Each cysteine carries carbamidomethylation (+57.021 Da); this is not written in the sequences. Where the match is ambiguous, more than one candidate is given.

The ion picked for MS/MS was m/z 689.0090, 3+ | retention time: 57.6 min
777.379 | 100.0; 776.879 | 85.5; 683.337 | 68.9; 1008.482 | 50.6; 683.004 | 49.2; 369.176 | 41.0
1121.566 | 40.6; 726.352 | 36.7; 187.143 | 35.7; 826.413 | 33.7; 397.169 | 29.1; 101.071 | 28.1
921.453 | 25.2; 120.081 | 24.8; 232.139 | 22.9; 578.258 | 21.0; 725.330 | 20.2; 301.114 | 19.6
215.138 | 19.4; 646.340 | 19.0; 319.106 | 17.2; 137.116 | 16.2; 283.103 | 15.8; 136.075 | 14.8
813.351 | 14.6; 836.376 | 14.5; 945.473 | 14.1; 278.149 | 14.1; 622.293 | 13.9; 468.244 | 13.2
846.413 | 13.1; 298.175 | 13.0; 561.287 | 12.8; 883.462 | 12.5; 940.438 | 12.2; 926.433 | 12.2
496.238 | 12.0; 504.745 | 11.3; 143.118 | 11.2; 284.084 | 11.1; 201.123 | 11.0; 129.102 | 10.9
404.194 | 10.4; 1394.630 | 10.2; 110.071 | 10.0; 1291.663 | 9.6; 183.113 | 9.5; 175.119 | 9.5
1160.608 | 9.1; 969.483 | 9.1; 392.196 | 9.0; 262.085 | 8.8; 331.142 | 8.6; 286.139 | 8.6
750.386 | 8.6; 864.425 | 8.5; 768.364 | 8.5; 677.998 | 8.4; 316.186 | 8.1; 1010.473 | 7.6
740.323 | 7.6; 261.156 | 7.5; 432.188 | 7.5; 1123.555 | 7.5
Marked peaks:
ion	m/z
a1	101.071
imm(F)	120.081
y1	175.119
int. VT-H2O	183.113
int. VT	201.123
y2	232.139
int. TC	262.085
b3-H2O	283.103
b3-NH3	284.084
int. GDL	286.139
b3	301.114
int. TCG	319.106
int. CGI	331.142
b4-NH3	397.169
int. TCGI	432.188
b5-NH3	496.238
y9²⁺	504.745
y10²⁺	561.287
y5	622.293
y12²⁺	646.340
prec-H2O³⁺	683.004
prec-NH3³⁺	683.337
y13²⁺	726.352
y6	750.386
y14-NH3²⁺	768.364
y14²⁺	776.879
y14²⁺+i	777.379
b8-H2O	813.351
y15²⁺	826.413
y7-H2O	846.413
y7	864.425
y8	921.453
b9-H2O	926.433
y9	1008.482
y10	1121.566
y12	1291.663
Peptide matches: {"QGDLVTCGILSGNKNFEGR": "99%"}
PTMs: only the fixed ones | Molecular formula: C86H141N27O30S | Theoretical neutral mass: 2064.0058 Da | Precursor error: -0.3 ppm | Matched intensity: 69% | Bonds covered: 13 of 18 | Protein match: Iron-responsive element-binding protein 2 (IREB2, P48200) | Protein positions: 598-616

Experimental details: The biological source of the sample is Homo sapiens. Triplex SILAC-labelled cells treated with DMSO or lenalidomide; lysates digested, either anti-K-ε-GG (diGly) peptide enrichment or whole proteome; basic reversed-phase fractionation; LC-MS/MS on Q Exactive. Conditions of this sample: extract: whole proteome; method: triplex SILAC (light/medium/heavy), basic reversed-phase fractionation, Q Exactive; silac mix: light lenalidomide 1 uM, medium lenalidomide 10 uM, heavy DMSO; fraction: 10. Protease: trypsin. Which fragmentation method? HCD.